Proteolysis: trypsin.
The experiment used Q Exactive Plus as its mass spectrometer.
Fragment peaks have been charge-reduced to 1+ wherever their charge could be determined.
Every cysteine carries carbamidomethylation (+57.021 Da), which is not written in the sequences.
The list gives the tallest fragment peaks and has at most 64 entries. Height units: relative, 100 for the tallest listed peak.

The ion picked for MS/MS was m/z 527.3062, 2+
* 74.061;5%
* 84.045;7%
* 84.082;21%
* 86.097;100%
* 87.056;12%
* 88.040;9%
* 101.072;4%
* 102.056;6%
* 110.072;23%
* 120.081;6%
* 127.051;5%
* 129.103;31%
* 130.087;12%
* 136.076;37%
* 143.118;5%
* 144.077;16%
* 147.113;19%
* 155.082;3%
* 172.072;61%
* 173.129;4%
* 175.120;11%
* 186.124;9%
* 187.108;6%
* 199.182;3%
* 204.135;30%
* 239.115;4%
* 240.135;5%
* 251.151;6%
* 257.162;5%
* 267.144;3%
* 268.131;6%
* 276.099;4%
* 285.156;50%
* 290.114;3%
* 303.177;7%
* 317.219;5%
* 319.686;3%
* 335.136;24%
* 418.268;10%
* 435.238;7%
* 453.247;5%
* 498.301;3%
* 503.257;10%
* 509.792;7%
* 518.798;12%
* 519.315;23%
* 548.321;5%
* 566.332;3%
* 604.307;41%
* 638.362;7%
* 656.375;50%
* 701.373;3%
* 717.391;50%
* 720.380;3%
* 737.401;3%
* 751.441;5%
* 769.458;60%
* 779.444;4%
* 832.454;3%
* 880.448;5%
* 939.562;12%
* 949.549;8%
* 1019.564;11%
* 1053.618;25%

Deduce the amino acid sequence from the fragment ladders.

The precursor at m/z 527.3062 with charge 2+ has a neutral mass of 1052.598 Da.

y series, read from the C-terminus, starting from water plus a proton (19.018):
y1 147.113: +128.095 = K
y2 204.135: +57.022 = G
y3 317.219: +113.084 = L/I
y4 418.268: +101.049 = T
y5 519.315: +101.047 = T
y6 656.375: +137.060 = H
y7 769.458: +113.083 = L/I
y9 939.562: +170.104 = possibly A + V, or G + L/I
Delta mass, final y ion to intact peptide (MH+): 114.04 = N

b ladder (N-terminus first), start = proton (1.007):
b2 172.072: +171.065 = possibly G + N
b3 285.156: +113.084 = L/I
b 737.401: +452.245 = an unread stretch
Step from the final b ion to the whole peptide (MH+ - H2O): 298.19 = an unread stretch

Joining the ladders at b 172.072 and y 939.562: 57.02 = G

For the matched peptide, NGIIHTTIGK, the calculated mass is 1052.598 Da. These steps cannot tell L from I.

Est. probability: 99%
Explained peaks:
m/z 147.113: y_1
m/z 204.135: y_2
m/z 317.219: y_3
m/z 418.268: y_4
m/z 519.315: y_5
m/z 656.375: y_6
m/z 769.458: y_7
m/z 939.562: y_9
m/z 172.072: b_2
m/z 285.156: b_3
m/z 737.401: b_7
m/z 129.103: y_1-H2O
m/z 130.087: y_1-NH3
m/z 186.124: y_2-H2O
m/z 187.108: y_2-NH3
m/z 638.362: y_6-H2O
m/z 319.686: y_6-H2O++
m/z 751.441: y_7-H2O
m/z 267.144: b_3-H2O
m/z 268.131: b_3-NH3
m/z 87.056: a_1
m/z 144.077: a_2
m/z 257.162: a_3
m/z 518.798: prec-NH3++
m/z 239.115: int HT
m/z 251.151: int IH
m/z 453.247: int IHTT
m/z 74.061: T immonium
m/z 84.082: K-NH3 immonium
m/z 86.097: L/I immonium
m/z 110.072: H immonium